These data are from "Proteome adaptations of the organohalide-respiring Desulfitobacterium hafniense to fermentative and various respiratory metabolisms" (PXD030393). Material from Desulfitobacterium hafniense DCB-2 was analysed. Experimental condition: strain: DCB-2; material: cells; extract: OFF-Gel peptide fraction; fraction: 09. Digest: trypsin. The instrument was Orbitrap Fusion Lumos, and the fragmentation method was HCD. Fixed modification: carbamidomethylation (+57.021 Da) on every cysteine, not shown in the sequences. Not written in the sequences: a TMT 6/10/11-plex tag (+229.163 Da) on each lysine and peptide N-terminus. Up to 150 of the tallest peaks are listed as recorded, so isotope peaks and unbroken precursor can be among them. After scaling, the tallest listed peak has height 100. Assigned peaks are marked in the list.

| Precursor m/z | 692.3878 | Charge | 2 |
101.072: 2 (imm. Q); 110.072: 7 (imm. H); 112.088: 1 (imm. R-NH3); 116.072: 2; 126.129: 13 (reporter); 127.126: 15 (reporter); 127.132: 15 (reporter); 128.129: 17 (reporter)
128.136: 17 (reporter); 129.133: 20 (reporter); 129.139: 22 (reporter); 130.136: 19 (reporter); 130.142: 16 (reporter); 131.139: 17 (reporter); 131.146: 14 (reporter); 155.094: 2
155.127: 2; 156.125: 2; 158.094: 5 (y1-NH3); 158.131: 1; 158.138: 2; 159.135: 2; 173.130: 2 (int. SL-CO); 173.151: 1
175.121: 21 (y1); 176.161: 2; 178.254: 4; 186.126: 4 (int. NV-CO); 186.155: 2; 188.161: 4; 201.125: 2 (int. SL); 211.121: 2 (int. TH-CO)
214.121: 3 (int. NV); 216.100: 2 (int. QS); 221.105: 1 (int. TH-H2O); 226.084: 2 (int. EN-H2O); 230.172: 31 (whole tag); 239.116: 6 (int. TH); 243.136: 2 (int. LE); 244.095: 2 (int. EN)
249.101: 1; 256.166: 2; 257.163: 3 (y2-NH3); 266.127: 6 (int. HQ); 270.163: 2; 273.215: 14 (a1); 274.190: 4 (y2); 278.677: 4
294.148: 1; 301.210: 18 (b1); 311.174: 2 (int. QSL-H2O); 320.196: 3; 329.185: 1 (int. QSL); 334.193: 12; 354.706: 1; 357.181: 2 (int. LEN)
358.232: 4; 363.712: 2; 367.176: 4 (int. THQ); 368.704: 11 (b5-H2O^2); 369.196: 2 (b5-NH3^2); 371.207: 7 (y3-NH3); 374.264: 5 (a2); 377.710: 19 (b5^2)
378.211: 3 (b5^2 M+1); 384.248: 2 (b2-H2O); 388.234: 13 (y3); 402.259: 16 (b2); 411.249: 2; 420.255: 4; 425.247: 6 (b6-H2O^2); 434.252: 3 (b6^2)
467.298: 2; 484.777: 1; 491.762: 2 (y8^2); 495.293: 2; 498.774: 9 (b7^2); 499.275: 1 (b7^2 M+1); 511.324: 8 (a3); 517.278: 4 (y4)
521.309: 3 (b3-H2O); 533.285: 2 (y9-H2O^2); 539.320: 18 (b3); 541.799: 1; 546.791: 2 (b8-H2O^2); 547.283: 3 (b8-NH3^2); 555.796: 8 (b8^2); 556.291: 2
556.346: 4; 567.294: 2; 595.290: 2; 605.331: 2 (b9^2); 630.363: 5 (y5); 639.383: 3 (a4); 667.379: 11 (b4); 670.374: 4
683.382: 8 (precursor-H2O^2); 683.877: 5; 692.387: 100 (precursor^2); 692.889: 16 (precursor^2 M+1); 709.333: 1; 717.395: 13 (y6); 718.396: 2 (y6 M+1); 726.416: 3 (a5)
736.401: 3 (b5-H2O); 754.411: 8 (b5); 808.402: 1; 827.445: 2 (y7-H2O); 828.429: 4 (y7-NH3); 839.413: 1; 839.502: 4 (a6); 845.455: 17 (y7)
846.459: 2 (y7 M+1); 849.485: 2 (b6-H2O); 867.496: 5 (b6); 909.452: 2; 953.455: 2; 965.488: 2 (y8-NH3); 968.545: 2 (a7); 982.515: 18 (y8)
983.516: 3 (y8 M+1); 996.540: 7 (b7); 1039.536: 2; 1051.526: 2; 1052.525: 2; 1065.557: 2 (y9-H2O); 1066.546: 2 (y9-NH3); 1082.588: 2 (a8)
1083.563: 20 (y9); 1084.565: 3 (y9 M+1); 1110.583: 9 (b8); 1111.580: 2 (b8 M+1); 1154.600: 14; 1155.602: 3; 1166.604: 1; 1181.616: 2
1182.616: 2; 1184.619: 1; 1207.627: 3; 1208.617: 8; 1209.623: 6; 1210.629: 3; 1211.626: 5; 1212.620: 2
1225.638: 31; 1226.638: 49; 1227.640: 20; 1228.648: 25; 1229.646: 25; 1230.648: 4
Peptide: ATHQSLENVR
Match confidence: 0.99
Elemental formula: C55[13C]4H99N18[15N]O19
Cleavages seen: 9 of 9
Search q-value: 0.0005
From protein: Endoribonuclease L-PSP (Dhaf_1323, B8G261)
Position in protein: 50-59
Species: Desulfitobacterium hafniense